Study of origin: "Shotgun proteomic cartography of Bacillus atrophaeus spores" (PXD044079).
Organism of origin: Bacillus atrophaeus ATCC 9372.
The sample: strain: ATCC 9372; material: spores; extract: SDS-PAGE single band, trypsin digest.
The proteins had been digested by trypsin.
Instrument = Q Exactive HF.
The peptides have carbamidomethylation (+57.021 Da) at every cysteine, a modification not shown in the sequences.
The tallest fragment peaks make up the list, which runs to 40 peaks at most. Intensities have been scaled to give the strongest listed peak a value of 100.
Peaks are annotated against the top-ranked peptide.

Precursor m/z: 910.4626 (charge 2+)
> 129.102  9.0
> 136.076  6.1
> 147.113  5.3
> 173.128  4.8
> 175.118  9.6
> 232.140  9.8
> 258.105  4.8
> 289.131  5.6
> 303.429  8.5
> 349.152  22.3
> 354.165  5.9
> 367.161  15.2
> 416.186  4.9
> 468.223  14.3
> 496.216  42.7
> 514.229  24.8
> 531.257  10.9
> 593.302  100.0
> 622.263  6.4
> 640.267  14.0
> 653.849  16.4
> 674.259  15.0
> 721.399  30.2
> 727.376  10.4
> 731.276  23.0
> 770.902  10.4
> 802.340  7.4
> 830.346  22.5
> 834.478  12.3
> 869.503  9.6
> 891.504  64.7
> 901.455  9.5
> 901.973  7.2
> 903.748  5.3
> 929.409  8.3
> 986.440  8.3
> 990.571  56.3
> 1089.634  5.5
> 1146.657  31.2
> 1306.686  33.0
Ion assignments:
immonium Y	136.076
y1	175.118
y2	232.140
b4-H2O	349.152
b4	367.161
b5-H2O	496.216
b5	514.229
y5	593.302
y12 2+	653.849
b6	674.259
y6	721.399
y13 2+	727.376
b7	731.276
y14 2+	770.902
b8	830.346
y7	834.478
y8	891.504
precursor-H2O 2+	901.455
b9	929.409
b10	986.440
y9	990.571
y10	1089.634
y11	1146.657
y12	1306.686
Peptide matches:
#1 [Gln->pyro-Glu]-QPASFCGVVGLKPTYGR	99%
Elemental formula: C82H126N22O23S; Precursor error: +1.1 ppm; Explained intensity: 83%; Bond coverage: 12 of 16; From protein: Glutamyl-tRNA(Gln) amidotransferase subunit A (gatA, A0ABM5LTF3); Species: Bacillus atrophaeus; Order not shown by the fragments: Q1-A3, P13-Y15